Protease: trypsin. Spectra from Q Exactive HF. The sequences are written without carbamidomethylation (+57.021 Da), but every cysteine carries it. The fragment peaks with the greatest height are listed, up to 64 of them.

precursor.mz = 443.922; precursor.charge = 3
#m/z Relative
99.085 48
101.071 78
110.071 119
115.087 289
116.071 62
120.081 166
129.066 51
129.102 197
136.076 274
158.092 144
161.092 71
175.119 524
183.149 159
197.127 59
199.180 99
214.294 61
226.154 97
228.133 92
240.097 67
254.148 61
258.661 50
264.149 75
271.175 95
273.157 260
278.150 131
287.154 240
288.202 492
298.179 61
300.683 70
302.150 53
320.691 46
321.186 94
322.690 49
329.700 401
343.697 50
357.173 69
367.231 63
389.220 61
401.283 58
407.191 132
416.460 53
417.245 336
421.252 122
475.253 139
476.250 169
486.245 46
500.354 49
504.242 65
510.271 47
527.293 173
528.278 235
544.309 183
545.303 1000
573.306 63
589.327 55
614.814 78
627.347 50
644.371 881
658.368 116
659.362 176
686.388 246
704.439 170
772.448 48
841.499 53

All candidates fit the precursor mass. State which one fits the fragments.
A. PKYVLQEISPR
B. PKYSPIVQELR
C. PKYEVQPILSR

Best fit: B
Totals of matched b and y ions: 3 for A, 14 for B and 3 for C.

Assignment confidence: 99%
What each peak is: y1 (175.12), y2 (288.20), y3 (417.25), y4 (545.30), y4^2 (273.16), y5 (644.37), y5^2 (322.69), b2 (226.15), b3 (389.22), b4 (476.25), b5 (573.31), b5^2 (287.15), b6 (686.39), b6^2 (343.70), y1-NH3 (158.09), y2-NH3 (271.18), y4-H2O (527.29), y4-NH3 (528.28), y4-H2O^2 (264.15), y5-NH3 (627.35), b5-H2O^2 (278.15), internal VQ (228.13), internal SPI (298.18), Q immonium (101.07), Y immonium (136.08)